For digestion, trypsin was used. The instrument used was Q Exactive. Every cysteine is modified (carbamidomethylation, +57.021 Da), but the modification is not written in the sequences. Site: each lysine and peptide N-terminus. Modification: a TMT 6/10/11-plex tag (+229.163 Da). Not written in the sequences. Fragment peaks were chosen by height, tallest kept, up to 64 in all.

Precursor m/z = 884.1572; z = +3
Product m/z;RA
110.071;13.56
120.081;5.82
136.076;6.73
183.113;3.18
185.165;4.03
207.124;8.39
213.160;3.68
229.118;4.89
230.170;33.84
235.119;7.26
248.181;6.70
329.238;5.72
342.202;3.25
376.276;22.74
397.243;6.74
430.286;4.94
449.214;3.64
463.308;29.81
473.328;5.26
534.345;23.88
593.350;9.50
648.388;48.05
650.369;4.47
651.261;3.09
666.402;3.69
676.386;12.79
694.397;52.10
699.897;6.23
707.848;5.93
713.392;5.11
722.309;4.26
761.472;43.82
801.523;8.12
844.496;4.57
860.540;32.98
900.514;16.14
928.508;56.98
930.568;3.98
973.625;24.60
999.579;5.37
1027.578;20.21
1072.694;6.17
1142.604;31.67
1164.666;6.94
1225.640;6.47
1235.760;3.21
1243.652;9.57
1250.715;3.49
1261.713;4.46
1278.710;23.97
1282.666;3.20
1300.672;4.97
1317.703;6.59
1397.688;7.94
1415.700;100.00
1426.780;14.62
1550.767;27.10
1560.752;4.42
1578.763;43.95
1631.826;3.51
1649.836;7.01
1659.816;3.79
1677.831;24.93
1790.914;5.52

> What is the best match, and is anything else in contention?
{"VTYTPHVDTGDYVIVINASK": 0.99}

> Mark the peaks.
imm H: 110.071
imm Y: 136.076
int VI-CO: 185.165
int PH-CO: 207.124
int VI: 213.160
cleaved tag: 230.170
int PH: 235.119
b1: 329.238
y1: 376.276
b2: 430.286
int PHVD: 449.214
y2: 463.308
y3: 534.345
b3: 593.350
y4: 648.388
a4: 666.402
b4-H2O: 676.386
b4: 694.397
y5: 761.472
y6: 860.540
a6: 900.514
b6: 928.508
y7: 973.625
a7: 999.579
b7: 1027.578
y8: 1072.694
b8: 1142.604
b9-H2O: 1225.640
y9: 1235.760
b9: 1243.652
b10-H2O: 1282.666
b10: 1300.672
b11-H2O: 1397.688
b11: 1415.700
a12: 1550.767
b12-H2O: 1560.752
b12: 1578.763
a13: 1649.836
b13-H2O: 1659.816
b13: 1677.831
b14: 1790.914